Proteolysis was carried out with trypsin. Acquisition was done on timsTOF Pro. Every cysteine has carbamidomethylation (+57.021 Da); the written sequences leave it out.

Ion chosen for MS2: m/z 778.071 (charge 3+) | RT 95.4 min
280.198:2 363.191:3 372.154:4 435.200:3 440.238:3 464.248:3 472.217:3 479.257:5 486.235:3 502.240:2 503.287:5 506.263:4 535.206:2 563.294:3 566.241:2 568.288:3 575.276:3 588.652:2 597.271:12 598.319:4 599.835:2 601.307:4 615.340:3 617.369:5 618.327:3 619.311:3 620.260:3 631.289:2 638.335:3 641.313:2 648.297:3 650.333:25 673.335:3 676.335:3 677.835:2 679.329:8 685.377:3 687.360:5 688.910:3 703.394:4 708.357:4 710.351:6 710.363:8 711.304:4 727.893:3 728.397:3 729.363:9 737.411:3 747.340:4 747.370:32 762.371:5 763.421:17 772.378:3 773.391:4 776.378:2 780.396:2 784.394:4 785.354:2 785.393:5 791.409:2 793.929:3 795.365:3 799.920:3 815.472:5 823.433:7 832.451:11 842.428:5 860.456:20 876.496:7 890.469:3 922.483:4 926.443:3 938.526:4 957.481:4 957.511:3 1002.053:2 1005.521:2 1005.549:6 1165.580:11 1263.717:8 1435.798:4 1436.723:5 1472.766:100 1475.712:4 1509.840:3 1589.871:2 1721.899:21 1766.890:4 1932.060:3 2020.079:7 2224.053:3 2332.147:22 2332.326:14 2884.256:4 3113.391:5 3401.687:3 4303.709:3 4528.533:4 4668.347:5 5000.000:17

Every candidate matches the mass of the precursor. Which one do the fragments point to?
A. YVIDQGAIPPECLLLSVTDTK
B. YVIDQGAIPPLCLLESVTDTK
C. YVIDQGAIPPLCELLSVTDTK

C, which is YVIDQGAIPPLCELLSVTDTK. How many b and y ions match? 11 for A, 11 for B and 13 for C.

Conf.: 90%
Interpreted peaks:
ion	m/z
y(3)	363.191
y(5)	563.294
y(6)	650.333
y(7)	763.421
y(8)	876.496
y(9)	1005.549
y(10)	1165.580
y(13)	1472.766
b(5)	619.311
b(6)	676.335
b(7)	747.370
b(8)	860.456
b(9)	957.511
y(13)-H2O(2+)	727.893
b(5)-H2O	601.307
b(7)-H2O	729.363
b(8)-H2O	842.428
DQGA internal	372.154
PPLCE internal	597.271
y(13)-H2O(2+) 13C	728.397